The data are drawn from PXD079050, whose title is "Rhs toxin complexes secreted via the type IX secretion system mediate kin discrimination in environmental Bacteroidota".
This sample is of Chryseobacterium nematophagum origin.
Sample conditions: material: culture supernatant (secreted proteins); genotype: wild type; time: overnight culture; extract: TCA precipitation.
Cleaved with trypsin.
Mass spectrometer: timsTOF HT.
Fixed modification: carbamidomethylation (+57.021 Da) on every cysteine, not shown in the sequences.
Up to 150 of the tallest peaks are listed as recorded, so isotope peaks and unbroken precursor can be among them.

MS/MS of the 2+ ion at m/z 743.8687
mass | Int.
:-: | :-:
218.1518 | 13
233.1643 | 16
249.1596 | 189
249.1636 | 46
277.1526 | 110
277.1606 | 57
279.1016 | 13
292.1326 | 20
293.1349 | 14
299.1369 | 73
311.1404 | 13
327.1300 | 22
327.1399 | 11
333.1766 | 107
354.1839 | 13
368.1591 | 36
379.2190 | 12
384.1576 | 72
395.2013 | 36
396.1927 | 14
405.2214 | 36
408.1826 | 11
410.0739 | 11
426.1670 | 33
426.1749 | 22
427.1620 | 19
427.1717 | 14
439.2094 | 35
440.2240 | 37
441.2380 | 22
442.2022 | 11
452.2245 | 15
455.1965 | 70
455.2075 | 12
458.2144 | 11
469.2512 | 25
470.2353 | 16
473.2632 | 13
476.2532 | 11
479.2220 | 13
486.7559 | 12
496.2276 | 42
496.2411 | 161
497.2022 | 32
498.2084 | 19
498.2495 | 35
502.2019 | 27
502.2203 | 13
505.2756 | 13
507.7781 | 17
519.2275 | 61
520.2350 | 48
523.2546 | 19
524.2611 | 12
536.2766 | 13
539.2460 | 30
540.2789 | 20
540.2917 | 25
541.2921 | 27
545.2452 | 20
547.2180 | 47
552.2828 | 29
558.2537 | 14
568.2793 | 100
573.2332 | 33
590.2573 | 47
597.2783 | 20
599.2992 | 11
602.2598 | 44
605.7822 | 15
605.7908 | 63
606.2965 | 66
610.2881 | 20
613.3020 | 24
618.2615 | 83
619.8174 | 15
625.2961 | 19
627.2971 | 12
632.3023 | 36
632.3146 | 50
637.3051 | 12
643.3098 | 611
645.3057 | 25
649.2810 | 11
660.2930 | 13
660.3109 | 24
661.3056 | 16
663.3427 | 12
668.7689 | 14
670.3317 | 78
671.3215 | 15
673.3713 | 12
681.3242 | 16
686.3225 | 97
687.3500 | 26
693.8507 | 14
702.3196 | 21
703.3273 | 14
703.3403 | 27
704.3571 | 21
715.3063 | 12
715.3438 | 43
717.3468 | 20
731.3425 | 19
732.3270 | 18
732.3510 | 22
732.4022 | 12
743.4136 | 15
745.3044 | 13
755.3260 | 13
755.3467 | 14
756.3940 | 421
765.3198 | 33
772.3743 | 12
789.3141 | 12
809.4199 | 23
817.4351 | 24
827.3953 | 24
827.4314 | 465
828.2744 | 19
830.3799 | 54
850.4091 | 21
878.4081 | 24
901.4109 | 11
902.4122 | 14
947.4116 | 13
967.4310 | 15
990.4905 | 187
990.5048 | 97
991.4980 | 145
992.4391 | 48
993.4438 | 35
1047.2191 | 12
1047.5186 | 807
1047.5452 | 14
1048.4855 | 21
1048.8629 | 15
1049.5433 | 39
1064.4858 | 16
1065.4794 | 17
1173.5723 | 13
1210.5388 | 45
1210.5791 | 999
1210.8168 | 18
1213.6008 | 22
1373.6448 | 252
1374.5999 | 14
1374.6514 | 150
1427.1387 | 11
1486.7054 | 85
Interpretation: IYYGYAIFYDAK
How sure: high, 99%
Also possible: n/a
Mods: none; Elemental formula: C75H99N13O19; Theoretical neutral mass: 1485.7180 Da; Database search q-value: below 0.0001; Measured neutral mass: 1485.723 Da
Peak labels: y2 at 218.1518; a2 at 249.1596; b2 at 277.1526; internal FY at 311.1404; y3 at 333.1766; internal YYG at 384.1576; internal FYD at 426.1670; internal FYD+i at 427.1717; b3 at 440.2240; internal YGYA at 455.1965; y4 at 496.2411; internal FYDA at 497.2022; internal FYDA+i at 498.2084; internal YYGY at 547.2180; y10-17^2 at 597.2783; y10^2 at 605.7908; y10^2+i at 606.2965; y5-18 at 625.2961; y5 at 643.3098; b5 at 660.3109; b6 at 731.3425; y6 at 756.3940; y7-18 at 809.4199; y7 at 827.4314; y8 at 990.4905; y8+i at 991.4980; y9 at 1047.5186; y10 at 1210.5791; y11 at 1373.6448; y11+i at 1374.6514